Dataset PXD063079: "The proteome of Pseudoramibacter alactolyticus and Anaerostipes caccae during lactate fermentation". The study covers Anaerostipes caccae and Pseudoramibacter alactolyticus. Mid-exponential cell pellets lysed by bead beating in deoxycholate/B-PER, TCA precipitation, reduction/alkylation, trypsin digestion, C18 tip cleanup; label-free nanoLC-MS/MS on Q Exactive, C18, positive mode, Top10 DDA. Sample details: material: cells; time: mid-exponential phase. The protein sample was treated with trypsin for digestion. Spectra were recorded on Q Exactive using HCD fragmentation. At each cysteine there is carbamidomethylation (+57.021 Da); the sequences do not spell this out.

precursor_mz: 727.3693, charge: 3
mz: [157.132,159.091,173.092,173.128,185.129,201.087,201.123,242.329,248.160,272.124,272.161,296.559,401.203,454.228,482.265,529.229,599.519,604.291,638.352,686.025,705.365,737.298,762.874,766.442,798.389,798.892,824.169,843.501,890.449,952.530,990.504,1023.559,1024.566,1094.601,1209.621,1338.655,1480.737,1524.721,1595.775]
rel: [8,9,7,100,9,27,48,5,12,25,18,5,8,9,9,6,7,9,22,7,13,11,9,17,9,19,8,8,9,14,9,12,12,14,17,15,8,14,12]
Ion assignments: a2 (173.128); b2 (201.123); internal AE (201.087); internal AEA (272.124); y6 (638.352); b3 (272.161); y11 (1209.621); y7 (766.442); y12 (1338.655); y10 (1094.601); y14 (1524.721); y8 (952.530); y13 2+ (705.365); y15 (1595.775); y2 (248.160); y9 13C (1024.566); y9 (1023.559); y14 2+ (762.874); y17 2+ (890.449); y15 2+ (798.389); y4 (482.265); y19 2+ (990.504); internal IA (185.129); immonium W (159.091); b5-H2O (454.228); internal IA-CO (157.132); b4 (401.203); internal AE-CO (173.092)
Call: SIAEALADAEDAAWKGVAYTK
ID confidence: 99%
Chemical formula: C97H150N24O33
Calculated monoisotopic mass: 2179.0797 Da
Error: +2.9 ppm
Explained intensity: 84%
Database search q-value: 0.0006
Residues whose order the peaks leave open: S1-I2, A5-L6, G16-V17, A18-Y19, T20-K21